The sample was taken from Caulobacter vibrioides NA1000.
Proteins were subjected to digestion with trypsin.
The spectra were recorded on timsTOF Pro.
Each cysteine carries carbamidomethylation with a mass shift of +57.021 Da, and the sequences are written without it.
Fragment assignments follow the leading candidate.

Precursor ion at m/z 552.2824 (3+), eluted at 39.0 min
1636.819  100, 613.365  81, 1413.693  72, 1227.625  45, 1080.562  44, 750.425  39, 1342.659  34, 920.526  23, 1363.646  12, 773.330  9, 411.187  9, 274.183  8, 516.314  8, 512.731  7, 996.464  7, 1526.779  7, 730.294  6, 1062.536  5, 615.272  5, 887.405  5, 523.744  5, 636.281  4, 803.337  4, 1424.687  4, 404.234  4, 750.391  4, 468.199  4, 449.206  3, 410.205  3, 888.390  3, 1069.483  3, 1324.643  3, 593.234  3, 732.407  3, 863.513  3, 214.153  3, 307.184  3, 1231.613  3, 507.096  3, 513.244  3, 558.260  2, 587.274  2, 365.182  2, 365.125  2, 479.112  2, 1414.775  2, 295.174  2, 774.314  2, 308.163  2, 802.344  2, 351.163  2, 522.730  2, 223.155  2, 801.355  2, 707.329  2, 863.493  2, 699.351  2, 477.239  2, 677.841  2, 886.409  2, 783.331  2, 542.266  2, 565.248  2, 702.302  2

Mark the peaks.
214.153 (a2), 274.183 (y2), 295.174 (b3-H2O), 307.184 (y5^2), 365.125 (internal FCG), 410.205 (b4-H2O), 411.187 (b4-NH3), 468.199 (internal CGLH), 512.731 (b9-H2O^2), 516.314 (y4), 558.260 (b5-NH3), 613.365 (y5), 732.407 (y6-H2O), 750.425 (y6), 774.314 (b7-H2O), 863.513 (y7), 887.405 (b8-H2O), 888.390 (b8-NH3), 920.526 (y8), 1062.536 (y9-H2O), 1080.562 (y9), 1227.625 (y10), 1324.643 (y11-H2O), 1342.659 (y11), 1363.646 (b12-H2O), 1413.693 (y12), 1526.779 (y13)

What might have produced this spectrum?
QIADFCGLHPLEVR
Posterior probability: 99%

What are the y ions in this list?
y2, y4, y5, y6, y7, y8, y9, y10, y11, y12 and y13.

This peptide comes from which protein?
Conserved hypothetical cytosolic protein (CCNA_03401, A0A0H3CET9), residues 24 to 37.